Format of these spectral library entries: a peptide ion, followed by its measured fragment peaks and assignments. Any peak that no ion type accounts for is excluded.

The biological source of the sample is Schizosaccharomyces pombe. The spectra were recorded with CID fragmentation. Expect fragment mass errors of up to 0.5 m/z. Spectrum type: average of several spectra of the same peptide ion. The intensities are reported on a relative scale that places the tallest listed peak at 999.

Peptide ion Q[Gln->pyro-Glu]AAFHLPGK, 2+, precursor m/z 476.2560
147.20 74 y1
204.20 70 y2
276.40 105 y5++
301.10 999 y3
349.80 155 y6++
414.30 511 y4
415.30 120 y4 M+1
467.40 809 prec-H2O++
533.40 70 y5-H2O
538.30 952 b5
539.30 262 b5 M+1
551.40 340 y5
552.50 90 y5 M+1
633.30 66 b6-H2O
651.40 936 b6
652.40 286 b6 M+1
698.50 65 y6
805.40 130 b8
806.50 84 b8 M+1
Probability correct: 0.99

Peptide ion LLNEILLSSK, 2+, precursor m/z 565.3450
199.30 82 a2
227.10 123 b2
234.20 51 y2
321.20 275 y3
416.30 34 y4-H2O
434.30 233 y4
470.40 83 b4
529.30 171 y5-H2O
547.40 536 y5
548.30 134 y5 M+1
556.60 355 prec-H2O++
583.30 67 b5
660.50 182 y6
661.40 48 y6 M+1
679.50 84 b6-NH3
696.40 158 b6
789.40 133 y7
790.30 40 y7 M+1
792.50 202 b7-NH3
809.50 165 b7
810.40 47 b7 M+1
896.50 73 b8
903.50 999 y8
904.50 155 y8 M+1
Probability correct: 0.99